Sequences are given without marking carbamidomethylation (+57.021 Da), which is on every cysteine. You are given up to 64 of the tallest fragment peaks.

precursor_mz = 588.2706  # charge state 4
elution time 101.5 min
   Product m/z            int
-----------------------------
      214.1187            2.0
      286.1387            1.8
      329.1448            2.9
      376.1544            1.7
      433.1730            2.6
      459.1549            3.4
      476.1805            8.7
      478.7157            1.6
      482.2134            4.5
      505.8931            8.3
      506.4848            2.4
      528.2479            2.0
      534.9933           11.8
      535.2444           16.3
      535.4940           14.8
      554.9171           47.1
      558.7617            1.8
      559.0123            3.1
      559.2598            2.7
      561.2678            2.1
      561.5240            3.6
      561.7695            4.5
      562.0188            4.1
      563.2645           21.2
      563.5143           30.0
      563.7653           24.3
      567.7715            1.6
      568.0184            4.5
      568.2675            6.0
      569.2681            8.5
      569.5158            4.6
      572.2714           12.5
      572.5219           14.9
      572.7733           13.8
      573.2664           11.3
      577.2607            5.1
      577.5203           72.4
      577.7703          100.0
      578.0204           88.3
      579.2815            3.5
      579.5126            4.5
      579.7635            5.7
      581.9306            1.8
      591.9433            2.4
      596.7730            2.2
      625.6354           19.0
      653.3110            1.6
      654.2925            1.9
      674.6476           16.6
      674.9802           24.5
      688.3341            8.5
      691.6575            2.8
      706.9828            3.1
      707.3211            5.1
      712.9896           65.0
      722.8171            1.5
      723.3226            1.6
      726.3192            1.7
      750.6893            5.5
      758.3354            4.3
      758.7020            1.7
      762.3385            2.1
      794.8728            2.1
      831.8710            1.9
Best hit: [Carbamyl]-GLDM[Oxidation]LVFAHDHVGHGQSEGER [0.65]
Neutral mass: 2349.053 Da
Explained peaks: 214.1187 is b(2) | 329.1448 is b(3) | 376.1544 is LDM[Oxidation] internal | 476.1805 is b(4) | 478.7157 is y(9)^2 | 482.2134 is y(13)^3 | 505.8931 is y(14)^3 | 528.2479 is y(10)^2 | 534.9933 is y(19)^4 | 535.2444 is y(19)^4 isotope | 535.4940 is y(19)^4 2nd isotope | 554.9171 is y(15)^3 | 563.2645 is y(20)^4 | 563.5143 is y(20)^4 isotope | 563.7653 is y(20)^4 2nd isotope | 572.2714 is prec-CH4SO^4 | 572.5219 is prec-CH4SO^4 isotope | 572.7733 is prec-CH4SO^4 2nd isotope | 577.2607 is y(5) | 579.7635 is b(10)^2 | 591.9433 is b(16)^3 | 596.7730 is y(11)^2 | 625.6354 is y(17)^3 | 654.2925 is y(12)^2 | 674.6476 is y(18)^3 | 674.9802 is y(18)^3 isotope | 688.3341 is b(6) | 712.9896 is y(19)^3 | 722.8171 is y(13)^2 | 723.3226 is y(13)^2 isotope | 750.6893 is y(20)^3 | 758.3354 is y(14)^2 | 762.3385 is y(7) | 794.8728 is b(14)^2 | 831.8710 is y(15)^2

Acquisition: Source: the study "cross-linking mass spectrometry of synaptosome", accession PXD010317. The sample comes from Mus musculus. Sample conditions: run type: fraction series; strain: C57BL/6; material: hippocampus; extract: synaptosome fraction; treatment: DSSO cross-linking; fraction: SCX fraction 19. Enzyme: trypsin. How were the spectra acquired? On LTQ Orbitrap Elite, using CID.